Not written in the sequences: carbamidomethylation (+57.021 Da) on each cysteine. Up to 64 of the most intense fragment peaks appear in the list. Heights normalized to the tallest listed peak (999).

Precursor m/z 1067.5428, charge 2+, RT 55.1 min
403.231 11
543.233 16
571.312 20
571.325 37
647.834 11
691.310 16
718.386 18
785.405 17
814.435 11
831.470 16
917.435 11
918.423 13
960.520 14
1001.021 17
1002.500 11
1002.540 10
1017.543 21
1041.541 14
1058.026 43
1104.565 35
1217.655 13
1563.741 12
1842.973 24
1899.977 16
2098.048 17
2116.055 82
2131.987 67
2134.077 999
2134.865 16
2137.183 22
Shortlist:
- AYGHNFNLLSGEIFPARLD - 0.99
Precursor mass error: +3.1 ppm
Matched intensity: 78%
Bonds covered: 12 of 18
Protein match: Fibrobacter succinogenes major paralogous domain-containing protein (D1632_06130, A0A3M7LB12)
Location: 601-619
Species: Chryseobacterium nematophagum
Observed mass: 2133.071 Da
Specificity: one end was not made by the enzyme
Order not fixed by the main ion series: A1-Y2, H4-N5, F6-L8, P15-A16, R17-L18
Fragment annotation: 403.231 [y3] | 543.233 [b5] | 571.325 [y5] | 718.386 [y6] | 814.435 [y7-NH3] | 831.470 [y7] | 917.435 [b8] | 960.520 [y8] | 1001.021 [b18++] | 1017.543 [y9] | 1104.565 [y10] | 1217.655 [y11] | 1563.741 [b14] | 1842.973 [y16] | 1899.977 [y17] | 2134.077 [parent]

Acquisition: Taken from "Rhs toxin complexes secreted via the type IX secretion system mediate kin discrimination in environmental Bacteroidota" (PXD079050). Sample species: Chryseobacterium nematophagum. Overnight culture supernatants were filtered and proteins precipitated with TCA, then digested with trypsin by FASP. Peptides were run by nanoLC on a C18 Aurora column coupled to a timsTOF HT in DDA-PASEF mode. The sample: material: culture supernatant (secreted proteins); genotype: wild type; time: overnight culture; extract: TCA precipitation. The digest was prepared with trypsin. Instrument = timsTOF HT.